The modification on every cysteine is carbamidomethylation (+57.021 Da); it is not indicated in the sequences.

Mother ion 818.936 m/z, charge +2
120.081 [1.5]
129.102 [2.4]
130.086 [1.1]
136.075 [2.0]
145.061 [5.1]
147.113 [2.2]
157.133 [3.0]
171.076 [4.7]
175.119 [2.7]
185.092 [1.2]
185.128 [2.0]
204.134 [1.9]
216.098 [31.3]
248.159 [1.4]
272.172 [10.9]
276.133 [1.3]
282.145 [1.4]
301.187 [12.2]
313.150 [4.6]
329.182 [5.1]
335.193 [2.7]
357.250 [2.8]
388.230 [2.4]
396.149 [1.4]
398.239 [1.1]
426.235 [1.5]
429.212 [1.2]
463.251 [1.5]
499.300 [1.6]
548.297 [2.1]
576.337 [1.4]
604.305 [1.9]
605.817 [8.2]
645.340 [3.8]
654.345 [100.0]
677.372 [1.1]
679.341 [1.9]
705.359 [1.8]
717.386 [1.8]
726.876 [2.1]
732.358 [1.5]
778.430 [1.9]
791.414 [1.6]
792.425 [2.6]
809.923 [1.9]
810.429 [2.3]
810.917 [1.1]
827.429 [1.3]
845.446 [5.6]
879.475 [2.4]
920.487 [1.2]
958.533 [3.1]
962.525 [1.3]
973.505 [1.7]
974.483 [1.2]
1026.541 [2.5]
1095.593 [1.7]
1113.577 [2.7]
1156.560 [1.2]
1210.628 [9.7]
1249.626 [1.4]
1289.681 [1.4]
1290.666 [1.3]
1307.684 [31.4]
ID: ALLEDHLQITDVNR (99%)
Share of listed intensity explained: 18%; Bonds covered: 9 of 13; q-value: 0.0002; From protein: Aminopeptidase (PSYICH_LOCUS13105, A0A9P0D703); Residues: 594-607; Order not shown by the fragments: A1-L2, L3-E4, T10-D11, V12-N13
Fragment ions: a2 157.133; y1 175.119; b2 185.128; y3 388.230; y9++ 548.297; y5 604.305; y10++ 605.817; b6 679.341; y6 717.386; y12++ 726.876; b7 792.425; p-H2O++ 809.923; p-NH3++ 810.429; y7-H2O 827.429; y7 845.446; b8 920.487; y8 958.533; y9 1095.593; y10 1210.628
Looks chimeric with: SGAIPPSFTTTIQSTK [z=2] - b2 145.061; y1 147.113; b3 216.098; y2 248.159; b4 329.182; y3 335.193; b5 426.235; y4 463.251; y5 576.337; y7 778.430; y8 879.475; y9 1026.541; y10 1113.577; y12 1307.684

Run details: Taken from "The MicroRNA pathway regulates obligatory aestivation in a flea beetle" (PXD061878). The material is from Psylliodes chrysocephalus. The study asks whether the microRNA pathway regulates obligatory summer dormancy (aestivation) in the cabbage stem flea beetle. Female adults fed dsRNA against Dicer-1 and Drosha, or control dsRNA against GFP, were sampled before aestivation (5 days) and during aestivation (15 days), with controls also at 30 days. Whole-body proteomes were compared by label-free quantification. Recorded for this sample: material: whole body, adult females (pool of 4). Proteolysis was carried out with trypsin. Which instrument and fragmentation? Q Exactive and HCD.